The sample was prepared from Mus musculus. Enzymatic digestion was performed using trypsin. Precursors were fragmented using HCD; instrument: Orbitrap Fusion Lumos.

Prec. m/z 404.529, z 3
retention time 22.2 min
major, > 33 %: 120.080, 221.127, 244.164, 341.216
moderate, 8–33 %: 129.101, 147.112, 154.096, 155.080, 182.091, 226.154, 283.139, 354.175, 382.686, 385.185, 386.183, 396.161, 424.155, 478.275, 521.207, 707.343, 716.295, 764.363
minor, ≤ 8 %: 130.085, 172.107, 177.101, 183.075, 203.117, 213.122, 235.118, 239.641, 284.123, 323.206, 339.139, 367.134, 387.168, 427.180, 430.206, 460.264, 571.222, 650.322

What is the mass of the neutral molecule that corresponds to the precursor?
Using (m/z − 1.00728) × 3, the mass is 1210.565 Da.

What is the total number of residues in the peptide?
The peptide has 12 residues.

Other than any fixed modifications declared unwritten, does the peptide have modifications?
The answer is no.

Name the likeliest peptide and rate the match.
QATFGGGDHPPK [99%]

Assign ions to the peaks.
120.080 is F immonium, 129.101 is y1-18, 130.085 is y1-17, 147.112 is y1, 172.107 is a2, 182.091 is b2-18, 183.075 is b2-17, 226.154 is y2-18, 235.118 is int(HP), 239.641 is y4(2+), 244.164 is y2, 283.139 is b3-18, 284.123 is b3-17, 323.206 is y3-18, 341.216 is y3, 354.175 is y7(2+), 367.134 is int(GGDH), 382.686 is y8(2+), 427.180 is b9-18(2+), 430.206 is b4-18, 460.264 is y4-18, 478.275 is y4, 650.322 is y6, 707.343 is y7, 716.295 is b8-18, 764.363 is y8

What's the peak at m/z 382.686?
m/z 382.686 represents y8(2+), namely the last 8 residues (GGGDHPPK), charge 2+.

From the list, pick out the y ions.
y1, y2, y3, y4, y6, y7 and y8.

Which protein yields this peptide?
Glutathione S-transferase class-mu 26 kDa isozyme (P08515, Schistosoma japonicum), residues 207 to 218.